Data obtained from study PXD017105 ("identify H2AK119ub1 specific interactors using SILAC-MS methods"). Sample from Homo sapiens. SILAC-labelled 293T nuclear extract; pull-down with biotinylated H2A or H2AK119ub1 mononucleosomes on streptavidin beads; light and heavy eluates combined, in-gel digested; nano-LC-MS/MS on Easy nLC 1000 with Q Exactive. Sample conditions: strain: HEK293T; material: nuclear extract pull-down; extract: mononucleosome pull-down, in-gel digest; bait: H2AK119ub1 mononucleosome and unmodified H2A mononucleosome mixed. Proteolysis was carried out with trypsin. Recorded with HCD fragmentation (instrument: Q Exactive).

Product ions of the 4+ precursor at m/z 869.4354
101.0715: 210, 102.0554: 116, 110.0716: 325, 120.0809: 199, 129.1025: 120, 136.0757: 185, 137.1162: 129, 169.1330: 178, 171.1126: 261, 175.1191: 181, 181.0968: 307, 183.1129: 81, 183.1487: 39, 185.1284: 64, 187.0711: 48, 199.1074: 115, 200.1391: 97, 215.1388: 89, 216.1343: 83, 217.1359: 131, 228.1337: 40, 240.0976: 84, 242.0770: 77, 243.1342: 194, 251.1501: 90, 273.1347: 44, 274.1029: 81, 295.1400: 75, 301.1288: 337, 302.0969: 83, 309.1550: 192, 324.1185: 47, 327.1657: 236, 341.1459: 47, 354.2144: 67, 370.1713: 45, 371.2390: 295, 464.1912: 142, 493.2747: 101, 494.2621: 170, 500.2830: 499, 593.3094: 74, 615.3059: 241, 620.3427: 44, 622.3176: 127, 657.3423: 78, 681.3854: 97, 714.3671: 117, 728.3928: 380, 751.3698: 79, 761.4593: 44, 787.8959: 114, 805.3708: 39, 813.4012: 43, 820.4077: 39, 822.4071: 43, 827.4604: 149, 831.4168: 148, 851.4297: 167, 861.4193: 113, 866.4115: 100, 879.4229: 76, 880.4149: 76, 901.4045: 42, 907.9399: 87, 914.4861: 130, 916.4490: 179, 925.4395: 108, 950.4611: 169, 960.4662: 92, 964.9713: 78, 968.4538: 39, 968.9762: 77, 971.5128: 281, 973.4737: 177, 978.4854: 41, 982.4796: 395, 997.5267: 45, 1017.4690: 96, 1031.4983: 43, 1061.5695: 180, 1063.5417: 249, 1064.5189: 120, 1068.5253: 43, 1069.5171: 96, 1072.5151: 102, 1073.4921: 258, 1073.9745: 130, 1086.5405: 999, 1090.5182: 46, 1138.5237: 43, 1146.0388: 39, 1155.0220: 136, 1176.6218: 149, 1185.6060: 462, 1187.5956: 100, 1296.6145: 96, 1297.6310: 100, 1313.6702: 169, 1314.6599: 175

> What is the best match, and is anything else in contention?
IEIHEQEAILHNFSSTNPTQVN[Deamidated]GSVIDEPVR, probability 99%

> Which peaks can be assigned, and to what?
y1 +R = 175.1191, y3 +PV = 371.2390, y4 +E = 500.2830, y5 +D = 615.3059, y6 +I = 728.3928, y7 +V = 827.4604, y8 +S = 914.4861, y9 +G = 971.5128, y10 +N[Deamidated] = 1086.5405, y11 +V = 1185.6060, y11^2 = 593.3094, y15^2 = 813.4012, b2 +IE = 243.1342, b4 +IH = 493.2747, b5 +E = 622.3176, b7 +QE = 879.4229, b8 +A = 950.4611, b9 +I = 1063.5417, b10 +L = 1176.6218, b11 +H = 1313.6702, b11^2 = 657.3423, b12^2 +N = 714.3671, b13^2 +F = 787.8959, b14^2 +S = 831.4168, b17^2 +STN = 982.4796, b25^3 = 916.4490, y3-NH3 = 354.2144, y10-H2O = 1068.5253, y10-NH3 = 1069.5171, b7-H2O = 861.4193, b14-H2O^2 = 822.4071, b15-NH3^2 = 866.4115, b17-H2O^2 = 973.4737, b19-H2O^2 = 1072.5151, a2 = 215.1388, a7 = 851.4297, int PT-CO = 171.1126, int PT-H2O = 181.0968, int AI = 185.1284, int PT = 199.1074, int QV-CO = 200.1391, int QV = 228.1337, int IH = 251.1501, int PTQ-H2O = 309.1550, int PTQ = 327.1657, imm(Q) = 101.0715, imm(E) = 102.0554, imm(H) = 110.0716, imm(F) = 120.0809